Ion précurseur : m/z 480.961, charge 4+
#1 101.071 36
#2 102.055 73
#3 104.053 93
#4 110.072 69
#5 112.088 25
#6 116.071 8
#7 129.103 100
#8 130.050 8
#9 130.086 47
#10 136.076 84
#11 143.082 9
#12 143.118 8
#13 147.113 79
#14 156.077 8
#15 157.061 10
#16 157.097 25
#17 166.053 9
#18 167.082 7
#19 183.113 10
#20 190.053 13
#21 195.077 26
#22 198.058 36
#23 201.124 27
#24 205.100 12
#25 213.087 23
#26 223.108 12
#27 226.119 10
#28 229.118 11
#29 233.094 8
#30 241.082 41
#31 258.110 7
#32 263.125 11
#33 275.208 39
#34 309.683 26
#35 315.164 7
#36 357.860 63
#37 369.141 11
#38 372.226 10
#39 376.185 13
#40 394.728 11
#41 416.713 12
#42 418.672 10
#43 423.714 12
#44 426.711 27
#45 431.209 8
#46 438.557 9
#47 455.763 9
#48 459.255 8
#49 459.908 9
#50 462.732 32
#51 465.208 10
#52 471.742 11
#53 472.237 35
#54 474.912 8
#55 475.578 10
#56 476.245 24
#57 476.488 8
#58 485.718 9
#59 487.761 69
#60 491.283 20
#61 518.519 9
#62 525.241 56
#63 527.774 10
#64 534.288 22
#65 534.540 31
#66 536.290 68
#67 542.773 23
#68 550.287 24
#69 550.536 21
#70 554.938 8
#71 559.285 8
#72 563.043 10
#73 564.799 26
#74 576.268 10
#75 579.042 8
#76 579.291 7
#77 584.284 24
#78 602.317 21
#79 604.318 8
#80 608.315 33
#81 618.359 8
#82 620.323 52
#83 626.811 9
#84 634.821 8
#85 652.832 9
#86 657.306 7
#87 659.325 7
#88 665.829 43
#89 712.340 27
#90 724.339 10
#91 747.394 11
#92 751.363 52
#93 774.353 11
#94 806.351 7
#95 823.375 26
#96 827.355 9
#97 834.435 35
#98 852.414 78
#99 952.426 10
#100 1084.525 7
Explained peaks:
| m/z | ion |
|---|---|
| 102.055 | Imm-E |
| 104.053 | Imm-M |
| 110.072 | Imm-H |
| 112.088 | Imm-R-NH3 |
| 129.103 | y1-H2O |
| 130.086 | y1-NH3 |
| 136.076 | Imm-Y |
| 147.113 | y1 |
| 309.683 | y5++ |
| 542.773 | y9++ |
| 618.359 | y5 |
| 747.394 | y6 |
| 834.435 | y7 |
| 1084.525 | y9 |
Peptide call: MM[Oxidation]NGSHYSYSESRVEK 55% / M[Oxidation]MNGSHYSYSESRVEK 35%
These differ only in where the modification sits.
Organism: Mus musculus; Neutral mass: 1919.815 Da
Probable co-eluting peptide: EEQRPSNEVTMETDKK, charge 4, m/z 480.98; its peaks: y2 275.208, y4 491.283, y5 620.323, y6 751.363, y7 852.414

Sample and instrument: Sample organism: Mus musculus. Sample conditions: strain: C57BL/10J; extract: SDS lysate, MED FASP LysC and trypsin digest. Protease used: trypsin. Mass spectrometer: Q Exactive HF. Fragmentation method: HCD.